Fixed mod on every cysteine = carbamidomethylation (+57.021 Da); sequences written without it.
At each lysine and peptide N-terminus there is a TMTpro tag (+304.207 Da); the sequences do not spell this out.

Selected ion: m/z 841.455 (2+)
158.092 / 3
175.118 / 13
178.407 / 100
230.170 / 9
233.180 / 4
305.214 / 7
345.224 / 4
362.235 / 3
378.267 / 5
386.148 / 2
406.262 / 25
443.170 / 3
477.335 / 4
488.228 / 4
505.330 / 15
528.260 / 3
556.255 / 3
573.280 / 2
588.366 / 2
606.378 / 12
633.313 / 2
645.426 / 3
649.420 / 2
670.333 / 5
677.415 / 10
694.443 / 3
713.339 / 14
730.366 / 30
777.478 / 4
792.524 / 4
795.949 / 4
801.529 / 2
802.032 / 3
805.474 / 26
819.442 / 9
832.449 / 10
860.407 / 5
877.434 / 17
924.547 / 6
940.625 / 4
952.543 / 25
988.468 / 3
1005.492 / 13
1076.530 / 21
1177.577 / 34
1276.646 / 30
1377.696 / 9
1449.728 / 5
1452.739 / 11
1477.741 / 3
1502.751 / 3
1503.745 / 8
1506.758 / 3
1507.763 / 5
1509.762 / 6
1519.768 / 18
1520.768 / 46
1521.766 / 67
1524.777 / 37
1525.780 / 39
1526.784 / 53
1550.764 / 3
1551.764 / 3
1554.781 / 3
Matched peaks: 175.118 [y1] | 345.224 [y3] | 633.313 [y6] | 730.366 [y7] | 877.434 [y8] | 1005.492 [y9] | 1076.530 [y10] | 1177.577 [y11] | 1276.646 [y12] | 406.262 [b1] | 505.330 [b2] | 606.378 [b3] | 677.415 [b4] | 805.474 [b5] | 952.543 [b6] | 158.092 [y1-NH3] | 488.228 [y4-NH3] | 713.339 [y7-NH3] | 860.407 [y8-NH3] | 988.468 [y9-NH3] | 588.366 [b3-H2O] | 378.267 [a1] | 477.335 [a2] | 649.420 [a4] | 777.478 [a5] | 924.547 [a6] | 832.449 [precursor-H2O²⁺] | 386.148 [internal PGAC] | 443.170 [internal PGACG] | 556.255 [internal PGACGL] | 305.214 [intact tag]
What it could be:
1. TVTAQFPGACGLR, near certain, 99%
Mods: only the fixed ones
Elemental formula: C67[13C]7H121N19[15N]2O21S
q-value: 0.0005
Protein: TAR DNA-binding protein 43 (TARDBP, Q13148)
Location: 30-42
Species: Homo sapiens

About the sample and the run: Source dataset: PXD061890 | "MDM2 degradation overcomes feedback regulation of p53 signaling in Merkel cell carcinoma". The sample derives from Homo sapiens. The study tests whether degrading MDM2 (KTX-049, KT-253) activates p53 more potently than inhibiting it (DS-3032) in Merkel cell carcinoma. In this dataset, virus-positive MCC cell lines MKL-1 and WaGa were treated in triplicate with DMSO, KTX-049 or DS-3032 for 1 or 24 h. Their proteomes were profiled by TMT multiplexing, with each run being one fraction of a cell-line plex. The sample was digested using trypsin. Spectra were acquired by HCD fragmentation; the instrument was Orbitrap Fusion Lumos.